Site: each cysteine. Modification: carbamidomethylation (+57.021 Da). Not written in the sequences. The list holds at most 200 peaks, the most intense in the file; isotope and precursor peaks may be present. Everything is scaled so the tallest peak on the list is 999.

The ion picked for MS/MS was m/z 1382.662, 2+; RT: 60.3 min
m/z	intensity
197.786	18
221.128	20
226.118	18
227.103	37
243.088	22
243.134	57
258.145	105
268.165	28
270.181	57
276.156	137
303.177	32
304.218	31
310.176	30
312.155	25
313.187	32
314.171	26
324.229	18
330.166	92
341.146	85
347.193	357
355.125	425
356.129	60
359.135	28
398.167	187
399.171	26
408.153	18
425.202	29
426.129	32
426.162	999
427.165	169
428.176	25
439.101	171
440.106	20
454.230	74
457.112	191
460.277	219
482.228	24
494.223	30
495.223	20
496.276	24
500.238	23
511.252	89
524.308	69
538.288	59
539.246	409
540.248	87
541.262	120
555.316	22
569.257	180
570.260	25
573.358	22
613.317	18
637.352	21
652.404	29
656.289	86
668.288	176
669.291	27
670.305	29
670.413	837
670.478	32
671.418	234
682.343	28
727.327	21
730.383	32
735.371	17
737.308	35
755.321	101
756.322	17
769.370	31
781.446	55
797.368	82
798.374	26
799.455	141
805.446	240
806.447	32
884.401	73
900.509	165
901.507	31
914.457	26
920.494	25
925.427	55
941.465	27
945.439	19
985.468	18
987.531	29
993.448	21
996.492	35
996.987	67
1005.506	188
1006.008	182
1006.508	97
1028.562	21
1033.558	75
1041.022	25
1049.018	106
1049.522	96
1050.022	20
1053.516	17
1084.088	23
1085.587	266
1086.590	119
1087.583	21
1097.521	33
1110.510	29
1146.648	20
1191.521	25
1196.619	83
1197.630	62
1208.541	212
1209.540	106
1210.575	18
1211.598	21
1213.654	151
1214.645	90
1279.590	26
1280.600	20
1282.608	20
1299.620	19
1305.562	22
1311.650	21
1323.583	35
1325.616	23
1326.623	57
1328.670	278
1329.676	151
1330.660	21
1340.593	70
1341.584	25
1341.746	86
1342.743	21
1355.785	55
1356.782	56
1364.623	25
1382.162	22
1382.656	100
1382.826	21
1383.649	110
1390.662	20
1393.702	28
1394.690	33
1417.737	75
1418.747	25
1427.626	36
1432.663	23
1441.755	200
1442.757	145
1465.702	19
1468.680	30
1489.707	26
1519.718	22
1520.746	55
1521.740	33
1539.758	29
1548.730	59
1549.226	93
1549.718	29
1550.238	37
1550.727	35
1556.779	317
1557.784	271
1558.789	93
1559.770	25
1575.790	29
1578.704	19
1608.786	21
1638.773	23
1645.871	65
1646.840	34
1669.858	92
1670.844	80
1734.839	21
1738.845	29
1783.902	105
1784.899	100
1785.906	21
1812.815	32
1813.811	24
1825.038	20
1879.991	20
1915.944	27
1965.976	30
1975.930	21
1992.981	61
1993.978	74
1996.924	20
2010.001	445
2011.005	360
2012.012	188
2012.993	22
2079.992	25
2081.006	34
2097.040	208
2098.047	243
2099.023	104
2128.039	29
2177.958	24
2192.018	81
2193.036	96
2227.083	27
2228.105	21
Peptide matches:
1) (-17.03)-QENALESPENLDLDQGQTEPLLAEK (prob. 99%)
Elemental formula: C117H186N30O47
Theoretical neutral mass: 2763.3087 Da
Bonds covered: 20 of 24
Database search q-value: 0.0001
Protein: Sll0518 protein (sll0518, Q55466)
Protein positions: 278-302
Precursor neutral mass: 2763.309 Da
Stretches of unproven order: Q1-N3, P8-E9, E24-K25
Labelled peaks:
ion	m/z
internal PE	227.103
internal LE	243.134
y2-H2O	258.145
y2	276.156
internal ALE	314.171
internal PLL	324.229
y3-NH3	330.166
internal PEN	341.146
y3	347.193
b3	355.125
b3 M+1	356.129
a4	398.167
a4 M+1	399.171
b4-H2O	408.153
b4	426.162
b4 M+1	427.165
internal SPEN	428.176
internal PENL	454.230
y4	460.277
a5	511.252
internal PLLAE	524.308
b5	539.246
b5 M+1	540.248
internal PENLD	569.257
internal PENLD M+1	570.260
y5	573.358
y6-H2O	652.404
b6	668.288
b6 M+1	669.291
y6	670.413
y6 M+1	671.418
internal PENLDL	682.343
a7	727.327
b7-H2O	737.308
b7	755.321
b7 M+1	756.322
y7-H2O	781.446
y7	799.455
y8	900.509
y8 M+1	901.507
y18-H2O 2+	996.492
y18-NH3 2+	996.987
y18 2+	1005.506
y18 2+ M+1	1006.008
y18 2+ M+2	1006.508
y9	1028.562
y19 2+	1049.018
y19 2+ M+1	1049.522
y19 2+ M+2	1050.022
y10	1085.587
y10 M+1	1086.590
b11-NH3	1191.521
y11-NH3	1196.619
y11-NH3 M+1	1197.630
b11	1208.541
b11 M+1	1209.540
y11	1213.654
b12-H2O	1305.562
y12-NH3	1311.650
y12	1328.670
y12 M+1	1329.676
prec 2+	1382.656
y13	1441.755
y13 M+1	1442.757
y14-NH3	1539.758
y14	1556.779
y14 M+1	1557.784
y14 M+2	1558.789
y15	1669.858
y16	1783.902
y16 M+1	1784.899
y16 M+2	1785.906
y18-NH3	1992.981
y18-NH3 M+1	1993.978
y18	2010.001
y18 M+1	2011.005
y18 M+2	2012.012
y19-NH3	2079.992
y19-NH3 M+1	2081.006
y19	2097.040
y19 M+1	2098.047

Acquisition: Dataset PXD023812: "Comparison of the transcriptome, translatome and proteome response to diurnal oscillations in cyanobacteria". Taxon: Synechocystis sp. PCC 6803 substr. GT-I. The sample: strain: PCC 6803 substrain GT-I; material: cells; medium: BG-11; setting: turbidostat photobioreactor, artificial day-night light regime, 7% CO2. Digestion: trypsin. Acquisition details: instrument Q Exactive HF, fragmentation HCD.